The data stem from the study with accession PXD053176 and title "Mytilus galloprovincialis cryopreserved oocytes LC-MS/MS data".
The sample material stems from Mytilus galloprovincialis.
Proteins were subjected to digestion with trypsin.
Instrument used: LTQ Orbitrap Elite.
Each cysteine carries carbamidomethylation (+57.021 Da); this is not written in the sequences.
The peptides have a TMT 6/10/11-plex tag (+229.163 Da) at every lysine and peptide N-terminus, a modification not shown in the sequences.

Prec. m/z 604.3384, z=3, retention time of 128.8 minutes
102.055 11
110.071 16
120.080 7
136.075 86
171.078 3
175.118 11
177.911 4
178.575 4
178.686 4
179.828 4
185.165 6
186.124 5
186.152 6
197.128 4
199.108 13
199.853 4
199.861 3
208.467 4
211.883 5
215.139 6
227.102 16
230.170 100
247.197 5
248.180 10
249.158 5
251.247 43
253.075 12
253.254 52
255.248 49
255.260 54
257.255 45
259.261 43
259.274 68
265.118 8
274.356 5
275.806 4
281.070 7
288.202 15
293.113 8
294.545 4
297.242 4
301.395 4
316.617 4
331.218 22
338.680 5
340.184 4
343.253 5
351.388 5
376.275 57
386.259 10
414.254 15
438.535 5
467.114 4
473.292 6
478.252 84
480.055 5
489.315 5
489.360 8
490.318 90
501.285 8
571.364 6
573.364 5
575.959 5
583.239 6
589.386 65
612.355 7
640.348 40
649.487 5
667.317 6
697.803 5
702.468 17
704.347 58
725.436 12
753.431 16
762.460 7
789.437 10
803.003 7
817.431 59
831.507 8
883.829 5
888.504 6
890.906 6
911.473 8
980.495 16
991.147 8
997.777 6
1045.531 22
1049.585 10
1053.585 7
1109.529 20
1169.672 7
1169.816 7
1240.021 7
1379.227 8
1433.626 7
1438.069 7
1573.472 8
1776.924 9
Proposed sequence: TM(+15.99)PELYEIVNK, 80%; TM(+15.99)PELYELVNK, 20%
The sequence fits with Ile and with Leu.
Annotated peaks (best match): {"immonium E": 102.055, "immonium Y": 136.075, "tag ion": 230.170, "b1": 331.218, "internal PEL": 340.184, "y1": 376.275, "b2-CH4SO": 414.254, "y2-NH3": 473.292, "b2": 478.252, "y2": 490.318, "y3": 589.386, "b4-CH4SO": 640.348, "y4": 702.468, "b4": 704.347, "b5-CH4SO": 753.431, "a5": 789.437, "b5": 817.431, "y5": 831.507, "b6": 980.495, "b7-CH4SO": 1045.531, "b7": 1109.529}